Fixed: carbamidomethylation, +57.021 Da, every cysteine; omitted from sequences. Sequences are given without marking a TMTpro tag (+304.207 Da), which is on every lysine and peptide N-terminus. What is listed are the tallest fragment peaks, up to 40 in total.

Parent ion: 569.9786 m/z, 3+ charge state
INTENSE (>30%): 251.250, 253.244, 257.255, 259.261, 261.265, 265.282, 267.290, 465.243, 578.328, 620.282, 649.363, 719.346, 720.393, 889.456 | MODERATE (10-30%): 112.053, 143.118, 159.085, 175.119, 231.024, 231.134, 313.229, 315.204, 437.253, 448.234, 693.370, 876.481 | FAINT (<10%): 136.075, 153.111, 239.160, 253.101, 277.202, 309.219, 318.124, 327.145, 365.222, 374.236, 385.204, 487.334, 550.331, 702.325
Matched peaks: 175.119 is y1 +R, 448.234 is y3 +LC, 620.282 is y5 +GD, 719.346 is y6 +V, 889.456 is y8 +GL, 465.243 is b1 +C, 578.328 is b2 +L, 649.363 is b3 +A, 720.393 is b4 +A, 876.481 is b6 +VG, 318.124 is y2-17, 702.325 is y6-17, 437.253 is a1, 550.331 is a2, 385.204 is int(LVGD)
Hits:
#1 CLAAVGLVGDLCR [0.99]
Mods: only the fixed ones
Monoisotopic mass: 1706.9132 Da
Precursor mass error: +0.4 ppm
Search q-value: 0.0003
Cleavage: one end was not made by the enzyme
Order not fixed by the main ion series: G9-D10, L11-C12

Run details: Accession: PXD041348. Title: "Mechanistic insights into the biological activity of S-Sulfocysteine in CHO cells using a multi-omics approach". Sample: Cricetulus griseus. Conditions of this sample: run type: fraction series; strain: CHO-K1 GS; material: cells; extract: tryptic peptides, high pH reversed-phase fraction; fraction: fraction 3. Digest: trypsin. The mass spectrometer used for acquisition was timsTOF Pro.